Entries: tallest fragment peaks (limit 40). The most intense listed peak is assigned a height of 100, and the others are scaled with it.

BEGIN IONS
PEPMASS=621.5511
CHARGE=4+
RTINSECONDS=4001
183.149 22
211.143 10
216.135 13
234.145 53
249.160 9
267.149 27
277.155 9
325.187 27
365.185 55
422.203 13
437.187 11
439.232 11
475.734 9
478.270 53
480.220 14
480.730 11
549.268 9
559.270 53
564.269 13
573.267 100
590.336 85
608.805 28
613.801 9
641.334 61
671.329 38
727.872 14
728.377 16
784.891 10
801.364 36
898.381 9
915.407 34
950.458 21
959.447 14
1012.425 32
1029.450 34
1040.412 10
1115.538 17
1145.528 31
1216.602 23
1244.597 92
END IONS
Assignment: FFGQHDRAWVPINNC(cam)YLMSK
Certainty: 99%
Calculated monoisotopic mass: 2482.1674 Da | Precursor mass error: +3.2 ppm | Share of listed intensity explained: 76% | Backbone bonds with an ion: 12 of 19 | Source protein: MYND-type zinc finger-containing chromatin reader ZMYND8 (ZMYND8, Q9ULU4) | Neutral mass: 2482.175 Da | Residues the ladder does not order: F1-Q4, H5-A8, S19-K20
Labelled peaks:
  183.149 internal PI-CO
  211.143 internal PI
  216.135 y2-H2O
  234.145 y2
  249.160 internal YL-CO
  267.149 a2
  277.155 internal YL
  325.187 internal PIN
  365.185 y3
  437.187 internal C(cam)YL
  439.232 internal PINN
  478.270 y4
  480.220 b4
  573.267 b9++
  613.801 b10-H2O++
  641.334 y5
  671.329 b11++
  727.872 b12++
  728.377 b12++ iso1
  784.891 b13++
  801.364 y6
  898.381 y7-NH3
  915.407 y7
  959.447 b8
  1012.425 y8-NH3
  1029.450 y8
  1145.528 b9
  1216.602 a10
  1244.597 b10

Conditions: The sample is from Homo sapiens. Recorded for this sample: strain: U2OS; treatment: untreated; time: 0 h; extract: His10-SUMO-2 conjugate purification (denaturing). The digesting enzyme was trypsin. Ion dissociation was performed by HCD.